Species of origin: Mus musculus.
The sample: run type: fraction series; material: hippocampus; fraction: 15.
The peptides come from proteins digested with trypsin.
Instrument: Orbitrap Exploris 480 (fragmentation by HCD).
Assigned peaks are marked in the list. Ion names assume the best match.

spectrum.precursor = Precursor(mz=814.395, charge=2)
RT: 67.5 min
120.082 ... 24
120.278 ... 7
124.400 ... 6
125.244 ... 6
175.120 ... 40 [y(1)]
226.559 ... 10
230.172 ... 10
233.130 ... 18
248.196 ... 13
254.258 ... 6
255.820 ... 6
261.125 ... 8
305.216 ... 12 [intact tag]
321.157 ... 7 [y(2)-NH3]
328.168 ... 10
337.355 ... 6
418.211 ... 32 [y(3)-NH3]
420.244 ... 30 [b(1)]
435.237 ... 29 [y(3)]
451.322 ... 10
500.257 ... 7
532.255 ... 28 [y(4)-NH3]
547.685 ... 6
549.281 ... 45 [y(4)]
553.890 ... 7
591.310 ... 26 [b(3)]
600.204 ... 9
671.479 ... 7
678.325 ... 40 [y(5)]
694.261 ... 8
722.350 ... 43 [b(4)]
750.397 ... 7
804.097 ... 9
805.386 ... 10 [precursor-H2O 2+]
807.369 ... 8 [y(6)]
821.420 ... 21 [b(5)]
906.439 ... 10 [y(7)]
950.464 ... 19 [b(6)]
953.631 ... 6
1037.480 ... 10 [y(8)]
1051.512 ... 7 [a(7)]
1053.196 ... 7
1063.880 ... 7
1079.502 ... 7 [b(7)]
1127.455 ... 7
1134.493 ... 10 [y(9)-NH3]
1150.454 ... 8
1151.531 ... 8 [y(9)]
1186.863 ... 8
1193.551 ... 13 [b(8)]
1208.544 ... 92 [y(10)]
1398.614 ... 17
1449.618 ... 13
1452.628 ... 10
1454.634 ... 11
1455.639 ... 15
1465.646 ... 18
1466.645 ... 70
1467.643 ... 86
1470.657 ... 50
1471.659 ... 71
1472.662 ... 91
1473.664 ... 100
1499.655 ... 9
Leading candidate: [TMTpro]-DGNMVEENPYR
Estimated confidence: 99%
Alternative assignments: none close
Mods: a TMTpro tag on the N-terminus | Molecular formula: C62[13C]7H107N17[15N]2O24S | Monoisotopic mass: 1626.7633 Da | Bond coverage: 9 of 10 | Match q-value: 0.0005 | Protein match: tRNA (guanine(27)-N(2))-dimethyltransferase (Trmt1l, A2RSY6) | Taxon: Mus musculus | Observed mass: 1626.775 Da